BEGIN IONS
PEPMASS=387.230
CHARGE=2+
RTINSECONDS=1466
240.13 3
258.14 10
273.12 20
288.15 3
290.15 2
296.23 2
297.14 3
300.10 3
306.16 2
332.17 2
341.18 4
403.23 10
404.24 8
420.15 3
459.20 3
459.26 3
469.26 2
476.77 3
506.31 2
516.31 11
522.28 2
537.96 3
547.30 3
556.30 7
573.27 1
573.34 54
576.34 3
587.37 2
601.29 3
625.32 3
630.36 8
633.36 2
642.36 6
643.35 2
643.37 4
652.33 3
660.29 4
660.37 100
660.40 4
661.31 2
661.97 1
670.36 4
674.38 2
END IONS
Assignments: [(290.15, "y2"), (403.23, "y3"), (516.31, "y4"), (573.34, "y5"), (660.37, "y6"), (258.14, "b3"), (273.12, "y2-NH3"), (556.30, "y5-NH3"), (642.36, "y6-H2O"), (643.35, "y6-NH3")]
Possible identities:
1) LSGLLDR 99%
Elemental formula: C33H60N10O11 | Theoretical neutral mass: 772.4443 Da | Cleavages seen: 5 of 6 | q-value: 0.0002 | Precursor neutral mass: 772.445 Da

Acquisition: Derived from Brucella abortus. Recorded for this sample: material: cell lysate; extract: Strep-tag affinity pull-down of MpcA (MagStrep XT beads). Proteolytic enzyme: trypsin. Instrument used: timsTOF Pro.